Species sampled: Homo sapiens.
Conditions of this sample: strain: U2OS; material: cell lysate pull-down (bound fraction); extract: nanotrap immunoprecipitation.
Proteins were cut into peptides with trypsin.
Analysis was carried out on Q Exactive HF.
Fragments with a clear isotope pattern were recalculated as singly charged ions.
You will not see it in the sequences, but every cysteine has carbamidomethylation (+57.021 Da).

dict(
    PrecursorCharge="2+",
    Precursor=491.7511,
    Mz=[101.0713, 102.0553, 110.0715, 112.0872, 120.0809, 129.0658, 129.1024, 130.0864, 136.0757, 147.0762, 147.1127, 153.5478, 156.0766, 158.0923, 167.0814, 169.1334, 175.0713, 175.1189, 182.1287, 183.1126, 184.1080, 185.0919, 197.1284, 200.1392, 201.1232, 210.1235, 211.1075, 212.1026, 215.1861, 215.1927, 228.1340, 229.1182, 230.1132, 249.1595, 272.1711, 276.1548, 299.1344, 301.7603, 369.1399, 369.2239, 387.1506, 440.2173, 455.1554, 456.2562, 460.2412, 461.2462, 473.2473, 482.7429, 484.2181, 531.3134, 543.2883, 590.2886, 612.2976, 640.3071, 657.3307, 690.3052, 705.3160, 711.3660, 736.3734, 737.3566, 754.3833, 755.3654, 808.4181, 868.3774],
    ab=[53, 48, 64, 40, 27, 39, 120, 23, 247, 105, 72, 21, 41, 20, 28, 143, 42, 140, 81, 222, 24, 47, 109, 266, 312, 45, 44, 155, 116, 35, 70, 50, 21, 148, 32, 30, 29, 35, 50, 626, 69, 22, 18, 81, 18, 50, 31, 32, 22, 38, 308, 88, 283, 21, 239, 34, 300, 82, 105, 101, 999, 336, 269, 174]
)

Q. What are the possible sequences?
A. EVPNSSPPR
ID confidence: secure

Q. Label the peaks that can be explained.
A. 175.12 y1 | 272.17 y2 | 369.22 y3 | 456.26 y4 | 543.29 y5 | 657.33 y6 | 754.38 y7 | 229.12 b2 | 440.22 b4 | 158.09 y1-NH3 | 640.31 y6-NH3 | 736.37 y7-H2O | 737.36 y7-NH3 | 211.11 b2-H2O | 102.06 a1 | 201.12 a2 | 482.74 parent-H2O++ | 147.08 internal SS-CO | 167.08 internal SP-H2O | 169.13 internal VP-CO | 175.07 internal SS | 184.11 internal PN-CO | 185.09 internal SP | 197.13 internal VP | 212.10 internal PN | 299.13 internal PNS | 112.09 imm R-NH3

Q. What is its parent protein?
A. Melanoma-associated antigen C1 (MAGEC1, O60732), residues 1058 to 1066.